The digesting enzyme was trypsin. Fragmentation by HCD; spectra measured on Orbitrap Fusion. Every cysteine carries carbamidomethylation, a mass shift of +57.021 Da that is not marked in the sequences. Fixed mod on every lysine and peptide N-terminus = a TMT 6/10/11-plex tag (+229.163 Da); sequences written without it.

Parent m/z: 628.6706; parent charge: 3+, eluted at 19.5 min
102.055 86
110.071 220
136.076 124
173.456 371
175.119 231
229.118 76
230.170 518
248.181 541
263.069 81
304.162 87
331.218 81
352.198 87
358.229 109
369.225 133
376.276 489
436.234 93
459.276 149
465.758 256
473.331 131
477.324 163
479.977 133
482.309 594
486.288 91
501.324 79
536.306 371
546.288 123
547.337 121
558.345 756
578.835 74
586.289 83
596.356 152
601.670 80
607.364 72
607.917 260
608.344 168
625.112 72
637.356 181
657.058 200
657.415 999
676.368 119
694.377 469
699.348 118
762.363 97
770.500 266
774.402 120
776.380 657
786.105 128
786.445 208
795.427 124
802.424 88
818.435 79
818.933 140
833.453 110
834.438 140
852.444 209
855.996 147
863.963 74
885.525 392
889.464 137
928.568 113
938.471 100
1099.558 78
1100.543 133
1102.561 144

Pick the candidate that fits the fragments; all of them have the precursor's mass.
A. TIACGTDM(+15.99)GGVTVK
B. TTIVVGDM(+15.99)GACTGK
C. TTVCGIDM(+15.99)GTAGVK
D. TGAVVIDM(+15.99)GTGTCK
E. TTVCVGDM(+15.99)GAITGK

It is D, TGAVVIDM(+15.99)GTGTCK. For the b and y ions, the match counts are 3 for A, 3 for B, 2 for C, 12 for D and 2 for E.

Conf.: 99%
Peak identities: 230.170 is intact tag; 331.218 is b(1); 376.276 is y(1); 459.276 is b(3); 536.306 is y(2); 558.345 is b(4); 637.356 is y(3); 657.415 is b(5); 676.368 is y(4)-H2O; 694.377 is y(4); 770.500 is b(6); 795.427 is y(5); 834.438 is y(6)-H2O; 852.444 is y(6); 885.525 is b(7)